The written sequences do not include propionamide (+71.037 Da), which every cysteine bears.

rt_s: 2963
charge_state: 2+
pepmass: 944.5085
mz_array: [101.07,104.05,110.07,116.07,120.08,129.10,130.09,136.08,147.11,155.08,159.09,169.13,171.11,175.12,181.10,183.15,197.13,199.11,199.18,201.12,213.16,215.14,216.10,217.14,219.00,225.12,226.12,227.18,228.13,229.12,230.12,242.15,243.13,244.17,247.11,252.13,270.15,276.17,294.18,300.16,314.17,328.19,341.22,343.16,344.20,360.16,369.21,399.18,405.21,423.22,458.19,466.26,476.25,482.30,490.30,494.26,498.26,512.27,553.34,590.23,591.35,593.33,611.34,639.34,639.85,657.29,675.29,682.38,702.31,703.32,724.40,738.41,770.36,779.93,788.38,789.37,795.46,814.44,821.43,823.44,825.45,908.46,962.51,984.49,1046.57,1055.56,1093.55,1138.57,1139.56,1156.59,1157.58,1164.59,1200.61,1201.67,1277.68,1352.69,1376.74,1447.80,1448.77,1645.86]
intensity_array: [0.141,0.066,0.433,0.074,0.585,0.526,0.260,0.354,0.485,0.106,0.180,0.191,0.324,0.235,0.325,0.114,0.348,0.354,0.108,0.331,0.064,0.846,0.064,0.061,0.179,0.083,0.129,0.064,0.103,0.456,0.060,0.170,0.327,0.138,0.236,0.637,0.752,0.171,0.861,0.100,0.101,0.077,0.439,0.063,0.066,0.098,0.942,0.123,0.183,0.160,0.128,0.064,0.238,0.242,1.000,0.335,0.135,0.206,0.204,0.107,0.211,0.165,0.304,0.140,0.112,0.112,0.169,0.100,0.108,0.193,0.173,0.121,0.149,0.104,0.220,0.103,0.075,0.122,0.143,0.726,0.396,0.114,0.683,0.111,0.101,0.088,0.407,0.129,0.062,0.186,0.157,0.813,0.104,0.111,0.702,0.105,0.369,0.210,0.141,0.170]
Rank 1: ELPTAVIAMHSFTPVFK (99%)
PTMs: none
Chemical formula: C89H138N20O23S
Monoisotopic mass: 1886.9964 Da
Matched intensity: 66%
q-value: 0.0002
Residues the ladder does not order: E1-L2, P3-T4, P14-V15
Peak assignments:
M immonium: 104.05
H immonium: 110.07
F immonium: 120.08
y_1-H2O: 129.10
y_1-NH3: 130.09
y_1: 147.11
int PV-CO: 169.13
int AV: 171.11
int PT-H2O: 181.10
int PV: 197.13
int PT: 199.11
int VI: 213.16
a_2: 215.14
b_2-H2O: 225.12
b_2: 243.13
int PTA-H2O: 252.13
int PTA: 270.15
y_2-H2O: 276.17
y_2: 294.18
int PVF: 344.20
int PTAV: 369.21
b_4-H2O: 423.22
int PTAVI: 482.30
y_4: 490.30
b_5-H2O: 494.26
b_5: 512.27
int PTAVIA: 553.34
y_5: 591.35
b_6-H2O: 593.33
b_6: 611.34
y_11 2+: 639.34
y_13 2+: 724.40
y_6: 738.41
b_8: 795.46
y_15-H2O 2+: 814.44
y_15 2+: 823.44
y_7: 825.45
y_8: 962.51
y_9: 1093.55
y_10: 1164.59
y_11: 1277.68
y_12: 1376.74

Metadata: Proteins were digested with trypsin. Tandem mass spectra were obtained on Q Exactive.